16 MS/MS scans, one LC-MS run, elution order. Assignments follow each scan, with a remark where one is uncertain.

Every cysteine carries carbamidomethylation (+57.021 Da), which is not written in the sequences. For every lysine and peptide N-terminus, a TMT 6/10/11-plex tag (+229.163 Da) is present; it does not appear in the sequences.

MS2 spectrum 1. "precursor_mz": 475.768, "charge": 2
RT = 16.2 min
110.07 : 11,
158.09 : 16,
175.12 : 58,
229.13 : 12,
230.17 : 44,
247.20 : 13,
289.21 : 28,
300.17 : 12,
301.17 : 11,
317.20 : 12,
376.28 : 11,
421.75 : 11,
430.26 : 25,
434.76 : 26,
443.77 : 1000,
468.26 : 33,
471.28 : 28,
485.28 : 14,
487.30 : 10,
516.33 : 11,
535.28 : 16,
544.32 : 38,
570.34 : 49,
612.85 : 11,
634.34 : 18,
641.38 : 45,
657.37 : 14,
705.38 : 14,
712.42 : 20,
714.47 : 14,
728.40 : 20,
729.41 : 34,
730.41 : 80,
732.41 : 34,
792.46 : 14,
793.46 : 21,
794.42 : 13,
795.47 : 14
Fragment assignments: 175.12 is y1, 487.30 is y5, 317.20 is b1, 535.28 is b3, 634.34 is b4, 705.38 is b5, 158.09 is y1-NH3, 229.13 is y2-NH3, 300.17 is y3-NH3, 471.28 is b3-CH4SO, 570.34 is b4-CH4SO, 641.38 is b5-CH4SO, 712.42 is b6-CH4SO, 289.21 is a1, 443.77 is precursor-CH4SO(2+), 230.17 is whole tag
Sequence: SM[+15.9949]AVAAR
Certainty: 0.90
Matched intensity: 75%; Residues whose order the peaks leave open: none

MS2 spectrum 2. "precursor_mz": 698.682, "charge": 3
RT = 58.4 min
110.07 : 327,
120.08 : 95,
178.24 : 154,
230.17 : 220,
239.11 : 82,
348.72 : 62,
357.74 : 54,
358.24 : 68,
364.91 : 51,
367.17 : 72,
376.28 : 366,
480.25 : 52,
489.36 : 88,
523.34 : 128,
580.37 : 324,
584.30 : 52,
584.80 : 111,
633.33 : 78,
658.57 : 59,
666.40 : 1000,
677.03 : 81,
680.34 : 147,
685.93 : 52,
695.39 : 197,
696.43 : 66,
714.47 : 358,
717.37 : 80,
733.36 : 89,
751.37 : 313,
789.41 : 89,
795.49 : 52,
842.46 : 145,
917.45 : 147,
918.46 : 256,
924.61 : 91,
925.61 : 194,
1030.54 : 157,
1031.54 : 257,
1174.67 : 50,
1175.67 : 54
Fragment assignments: -
Sequence: unknown

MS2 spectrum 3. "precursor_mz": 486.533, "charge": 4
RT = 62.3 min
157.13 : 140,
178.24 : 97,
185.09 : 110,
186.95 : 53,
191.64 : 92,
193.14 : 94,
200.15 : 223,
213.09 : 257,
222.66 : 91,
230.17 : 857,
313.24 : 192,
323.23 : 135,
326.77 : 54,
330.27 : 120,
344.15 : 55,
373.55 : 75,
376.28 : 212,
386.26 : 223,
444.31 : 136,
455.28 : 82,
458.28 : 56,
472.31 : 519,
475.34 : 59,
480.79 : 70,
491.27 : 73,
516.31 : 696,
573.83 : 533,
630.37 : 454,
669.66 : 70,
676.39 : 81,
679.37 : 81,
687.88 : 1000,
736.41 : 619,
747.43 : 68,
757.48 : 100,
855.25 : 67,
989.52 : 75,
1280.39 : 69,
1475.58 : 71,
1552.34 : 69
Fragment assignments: -
Sequence: unidentified

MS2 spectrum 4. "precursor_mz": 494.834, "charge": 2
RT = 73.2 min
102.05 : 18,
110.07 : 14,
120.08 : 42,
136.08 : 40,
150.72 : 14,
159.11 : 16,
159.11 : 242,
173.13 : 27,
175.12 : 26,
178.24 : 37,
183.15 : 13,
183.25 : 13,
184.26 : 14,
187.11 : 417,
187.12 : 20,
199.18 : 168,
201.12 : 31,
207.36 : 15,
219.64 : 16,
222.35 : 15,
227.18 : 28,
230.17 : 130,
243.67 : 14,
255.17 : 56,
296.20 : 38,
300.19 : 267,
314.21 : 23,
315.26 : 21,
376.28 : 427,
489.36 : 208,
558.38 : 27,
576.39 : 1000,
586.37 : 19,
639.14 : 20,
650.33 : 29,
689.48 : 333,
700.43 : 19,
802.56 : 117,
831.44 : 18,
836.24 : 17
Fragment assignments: -
Sequence: no peptide assigned

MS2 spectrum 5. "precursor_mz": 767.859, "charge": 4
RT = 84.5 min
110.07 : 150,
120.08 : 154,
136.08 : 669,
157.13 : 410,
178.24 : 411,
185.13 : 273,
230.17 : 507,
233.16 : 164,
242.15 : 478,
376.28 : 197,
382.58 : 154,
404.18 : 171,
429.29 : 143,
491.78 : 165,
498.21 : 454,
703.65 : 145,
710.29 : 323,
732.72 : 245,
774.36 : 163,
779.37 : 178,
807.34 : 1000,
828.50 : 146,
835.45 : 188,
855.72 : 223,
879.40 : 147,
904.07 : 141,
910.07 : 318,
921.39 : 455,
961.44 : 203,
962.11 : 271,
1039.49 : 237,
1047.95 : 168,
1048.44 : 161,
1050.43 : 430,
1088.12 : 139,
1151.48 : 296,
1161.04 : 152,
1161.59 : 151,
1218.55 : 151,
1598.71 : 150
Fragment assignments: -
Sequence: no reliable match

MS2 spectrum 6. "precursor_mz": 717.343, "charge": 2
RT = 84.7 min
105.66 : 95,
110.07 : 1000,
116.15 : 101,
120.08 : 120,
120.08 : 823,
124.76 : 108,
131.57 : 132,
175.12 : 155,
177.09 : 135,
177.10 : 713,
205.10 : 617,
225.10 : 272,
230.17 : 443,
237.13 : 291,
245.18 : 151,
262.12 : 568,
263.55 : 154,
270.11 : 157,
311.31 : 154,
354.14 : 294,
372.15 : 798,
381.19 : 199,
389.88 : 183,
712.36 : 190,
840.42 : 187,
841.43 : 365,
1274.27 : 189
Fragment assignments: -
Sequence: unassigned

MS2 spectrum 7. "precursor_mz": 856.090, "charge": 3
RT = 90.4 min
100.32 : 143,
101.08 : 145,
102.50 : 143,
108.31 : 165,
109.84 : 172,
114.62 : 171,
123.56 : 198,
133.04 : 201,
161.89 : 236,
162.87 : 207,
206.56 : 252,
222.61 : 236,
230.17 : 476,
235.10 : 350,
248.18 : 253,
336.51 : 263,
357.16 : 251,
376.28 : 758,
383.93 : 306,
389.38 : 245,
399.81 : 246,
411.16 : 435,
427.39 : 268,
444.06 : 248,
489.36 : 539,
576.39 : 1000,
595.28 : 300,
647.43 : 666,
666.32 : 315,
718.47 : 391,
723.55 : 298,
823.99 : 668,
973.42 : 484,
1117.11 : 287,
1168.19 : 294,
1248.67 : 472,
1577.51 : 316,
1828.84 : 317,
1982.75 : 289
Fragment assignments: -
Sequence: no peptide assigned

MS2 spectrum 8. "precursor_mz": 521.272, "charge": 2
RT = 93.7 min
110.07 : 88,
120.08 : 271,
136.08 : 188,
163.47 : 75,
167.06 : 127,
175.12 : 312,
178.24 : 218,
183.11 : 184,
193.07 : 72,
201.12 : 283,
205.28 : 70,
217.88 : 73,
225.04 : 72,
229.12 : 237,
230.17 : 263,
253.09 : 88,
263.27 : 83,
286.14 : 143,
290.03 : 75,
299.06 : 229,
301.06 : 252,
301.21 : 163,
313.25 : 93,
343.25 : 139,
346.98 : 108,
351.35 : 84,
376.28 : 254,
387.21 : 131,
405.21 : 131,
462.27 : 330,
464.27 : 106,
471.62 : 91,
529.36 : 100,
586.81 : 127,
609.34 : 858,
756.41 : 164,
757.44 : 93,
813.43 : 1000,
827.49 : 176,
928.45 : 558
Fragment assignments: -
Sequence: none found

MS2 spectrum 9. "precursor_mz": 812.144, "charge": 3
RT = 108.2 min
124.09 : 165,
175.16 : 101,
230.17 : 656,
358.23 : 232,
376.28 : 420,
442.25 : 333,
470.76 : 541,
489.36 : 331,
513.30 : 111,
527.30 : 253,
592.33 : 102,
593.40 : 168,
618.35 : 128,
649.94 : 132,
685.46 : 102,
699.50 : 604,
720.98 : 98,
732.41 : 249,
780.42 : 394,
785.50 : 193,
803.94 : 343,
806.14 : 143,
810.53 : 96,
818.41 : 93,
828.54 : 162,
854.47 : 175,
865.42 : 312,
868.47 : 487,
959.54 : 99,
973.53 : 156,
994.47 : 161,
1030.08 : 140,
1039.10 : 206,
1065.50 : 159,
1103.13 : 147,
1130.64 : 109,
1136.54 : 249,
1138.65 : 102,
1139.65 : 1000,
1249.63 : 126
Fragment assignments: -
Sequence: no reliable match

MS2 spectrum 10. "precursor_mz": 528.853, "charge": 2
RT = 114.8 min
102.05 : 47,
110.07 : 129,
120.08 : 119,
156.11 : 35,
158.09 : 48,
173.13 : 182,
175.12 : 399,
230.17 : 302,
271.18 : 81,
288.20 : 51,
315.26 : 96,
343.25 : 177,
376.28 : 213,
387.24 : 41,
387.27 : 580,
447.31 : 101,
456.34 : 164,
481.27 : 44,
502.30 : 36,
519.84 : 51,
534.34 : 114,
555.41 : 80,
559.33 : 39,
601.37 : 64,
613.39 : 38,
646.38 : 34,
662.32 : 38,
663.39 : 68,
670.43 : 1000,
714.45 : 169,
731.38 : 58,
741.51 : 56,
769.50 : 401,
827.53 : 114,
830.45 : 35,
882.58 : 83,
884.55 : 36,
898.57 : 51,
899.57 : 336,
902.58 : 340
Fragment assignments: 175.12 is y1, 288.20 is y2, 387.27 is y3, 502.30 is y4, 601.37 is y5, 714.45 is y6, 343.25 is b1, 456.34 is b2, 555.41 is b3, 670.43 is b4, 769.50 is b5, 882.58 is b6, 158.09 is y1-NH3, 271.18 is y2-NH3, 315.26 is a1, 741.51 is a5, 519.84 is precursor-H2O(2+), 230.17 is whole tag
Sequence: LIVDVIR
Certainty: 0.90
Matched intensity: 63%; Residues whose order the peaks leave open: none

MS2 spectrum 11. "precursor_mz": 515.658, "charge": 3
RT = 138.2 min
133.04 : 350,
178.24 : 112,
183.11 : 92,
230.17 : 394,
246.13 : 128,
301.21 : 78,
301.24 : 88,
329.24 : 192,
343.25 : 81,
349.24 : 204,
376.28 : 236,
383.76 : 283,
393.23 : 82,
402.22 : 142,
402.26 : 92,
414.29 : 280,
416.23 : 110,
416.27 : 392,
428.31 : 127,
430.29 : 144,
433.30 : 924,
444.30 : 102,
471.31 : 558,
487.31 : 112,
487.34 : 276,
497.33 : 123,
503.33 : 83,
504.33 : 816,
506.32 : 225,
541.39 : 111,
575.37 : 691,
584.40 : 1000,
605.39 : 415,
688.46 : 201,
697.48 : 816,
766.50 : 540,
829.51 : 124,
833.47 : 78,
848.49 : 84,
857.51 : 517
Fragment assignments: 376.28 is y1, 433.30 is y2, 504.33 is y3, 575.37 is y4, 688.46 is y5, 848.49 is y6, 301.21 is b1, 471.31 is b3, 584.40 is b4, 697.48 is b5, 857.51 is b6, 416.27 is y2-NH3, 487.31 is y3-NH3, 416.23 is y6-NH3(2+), 829.51 is a6, 133.04 is immonium C(cam), 230.17 is whole tag
Sequence: AAVLLCLAAGK
Certainty: 0.99
Matched intensity: 65%; Residues whose order the peaks leave open: A2-V3

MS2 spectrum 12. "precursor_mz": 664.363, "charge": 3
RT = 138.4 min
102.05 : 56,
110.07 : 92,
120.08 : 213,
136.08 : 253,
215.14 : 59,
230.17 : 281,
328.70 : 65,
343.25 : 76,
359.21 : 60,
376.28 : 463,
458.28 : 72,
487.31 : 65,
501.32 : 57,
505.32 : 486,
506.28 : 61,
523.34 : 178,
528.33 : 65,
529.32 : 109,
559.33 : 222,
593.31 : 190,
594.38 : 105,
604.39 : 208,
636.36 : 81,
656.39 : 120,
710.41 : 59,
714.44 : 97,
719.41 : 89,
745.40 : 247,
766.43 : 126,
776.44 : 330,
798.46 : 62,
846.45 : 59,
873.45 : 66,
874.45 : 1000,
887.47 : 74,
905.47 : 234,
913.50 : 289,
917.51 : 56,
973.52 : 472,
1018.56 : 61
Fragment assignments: 376.28 is y1, 505.32 is y2, 604.39 is y3, 719.41 is y4, 776.44 is y5, 905.47 is y6, 1018.56 is y7, 359.21 is b1, 458.28 is b2, 559.33 is b3, 745.40 is b4, 874.45 is b5, 973.52 is b6, 487.31 is y2-H2O, 887.47 is y6-H2O, 846.45 is a5, 102.05 is immonium E, 230.17 is whole tag
Sequence: EVTWEVLEGDVEK
Certainty: 0.99
Matched intensity: 64%; Residues whose order the peaks leave open: none
Likely co-fragmented peptide: LANQAADYFGDAFK, charge 3, m/z 663.69; its peaks: 523.34 is y2, 528.33 is b3, 594.38 is y3, 656.39 is b4, 766.43 is y5, 913.50 is b7

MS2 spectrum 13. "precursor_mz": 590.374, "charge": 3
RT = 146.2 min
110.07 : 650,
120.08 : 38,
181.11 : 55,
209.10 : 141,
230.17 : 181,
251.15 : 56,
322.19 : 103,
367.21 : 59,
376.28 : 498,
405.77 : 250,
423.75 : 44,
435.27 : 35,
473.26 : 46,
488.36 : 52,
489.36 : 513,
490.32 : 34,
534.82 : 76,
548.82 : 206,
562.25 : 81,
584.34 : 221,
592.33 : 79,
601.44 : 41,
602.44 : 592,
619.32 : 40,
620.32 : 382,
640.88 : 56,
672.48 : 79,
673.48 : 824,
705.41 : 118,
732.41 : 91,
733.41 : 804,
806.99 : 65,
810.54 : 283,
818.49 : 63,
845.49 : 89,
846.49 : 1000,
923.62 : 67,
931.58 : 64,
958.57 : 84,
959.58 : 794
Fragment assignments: 376.28 is y1, 489.36 is y2, 602.44 is y3, 673.48 is y4, 810.54 is y5, 405.77 is y5(2+), 923.62 is y6, 473.26 is b3, 620.32 is b4, 733.41 is b5, 846.49 is b6, 959.58 is b7, 548.82 is b8(2+), 584.34 is b9(2+), 640.88 is b10(2+), 592.33 is a4, 705.41 is a5, 818.49 is a6, 931.58 is a7, 181.11 is int HA-CO, 209.10 is int HA, 251.15 is int LH, 322.19 is int LHA, 435.27 is int LLHA, 110.07 is immonium H, 120.08 is immonium F, 230.17 is whole tag
Sequence: EGGFLLLHALLK
Certainty: 0.99
Matched intensity: 91%; Residues whose order the peaks leave open: E1-G3

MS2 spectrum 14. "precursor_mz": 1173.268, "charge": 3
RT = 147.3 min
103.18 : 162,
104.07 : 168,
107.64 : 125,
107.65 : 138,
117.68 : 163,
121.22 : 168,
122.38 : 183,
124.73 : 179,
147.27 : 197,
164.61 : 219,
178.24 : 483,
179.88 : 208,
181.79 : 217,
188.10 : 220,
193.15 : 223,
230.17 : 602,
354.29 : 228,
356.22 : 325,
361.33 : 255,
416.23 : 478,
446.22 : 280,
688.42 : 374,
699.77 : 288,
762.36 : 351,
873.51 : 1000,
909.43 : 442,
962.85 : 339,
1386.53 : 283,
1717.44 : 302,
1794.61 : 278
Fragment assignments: 688.42 is y4, 873.51 is y11(2+), 416.23 is b2, 762.36 is b5, 909.43 is b6, 230.17 is whole tag
Sequence: ADMNTFPNFNFEDPKFEVIDKPQS
Certainty: 0.60

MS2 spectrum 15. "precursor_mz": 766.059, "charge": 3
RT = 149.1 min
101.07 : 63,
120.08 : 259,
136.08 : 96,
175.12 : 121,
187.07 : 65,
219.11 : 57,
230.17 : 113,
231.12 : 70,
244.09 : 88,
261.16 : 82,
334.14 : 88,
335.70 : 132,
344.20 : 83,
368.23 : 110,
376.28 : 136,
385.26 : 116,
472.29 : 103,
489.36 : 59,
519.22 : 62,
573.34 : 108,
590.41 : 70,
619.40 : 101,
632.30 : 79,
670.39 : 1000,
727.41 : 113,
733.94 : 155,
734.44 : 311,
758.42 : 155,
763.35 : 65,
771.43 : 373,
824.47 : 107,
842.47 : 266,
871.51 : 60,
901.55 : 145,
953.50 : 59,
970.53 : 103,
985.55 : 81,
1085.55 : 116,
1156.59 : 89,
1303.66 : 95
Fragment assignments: -
Sequence: no reliable match

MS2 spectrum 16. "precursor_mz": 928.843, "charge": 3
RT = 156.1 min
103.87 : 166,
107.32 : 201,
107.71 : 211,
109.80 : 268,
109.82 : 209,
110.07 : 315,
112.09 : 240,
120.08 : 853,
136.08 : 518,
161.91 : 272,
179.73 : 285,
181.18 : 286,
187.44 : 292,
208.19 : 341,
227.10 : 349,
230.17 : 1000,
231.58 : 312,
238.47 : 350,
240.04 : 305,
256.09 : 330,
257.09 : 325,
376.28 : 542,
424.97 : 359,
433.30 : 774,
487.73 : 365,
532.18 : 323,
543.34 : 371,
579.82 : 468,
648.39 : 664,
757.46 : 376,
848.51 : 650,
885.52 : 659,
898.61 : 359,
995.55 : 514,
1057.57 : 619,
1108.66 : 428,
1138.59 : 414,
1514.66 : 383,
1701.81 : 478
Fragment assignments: 376.28 is y1, 433.30 is y2, 648.39 is y4, 848.51 is y6, 995.55 is y7, 1108.66 is y8, 543.34 is b3, 757.46 is b5, 885.52 is b7, 1057.57 is b9, 120.08 is immonium F, 230.17 is whole tag
Sequence: VVDTLGAGDTFNASVIFSLSQGK
Certainty: 0.90
Matched intensity: 46%; Residues whose order the peaks leave open: V1-D3, T4-L5, G6-A7, G8-D9, T10-V15, S18-L19, S20-Q21

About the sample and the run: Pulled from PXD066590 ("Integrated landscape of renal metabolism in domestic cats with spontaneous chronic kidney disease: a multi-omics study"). Organism: Felis catus. Sample details: material: kidney medulla. Digestion protease: trypsin. Source instrument: Orbitrap Fusion Lumos.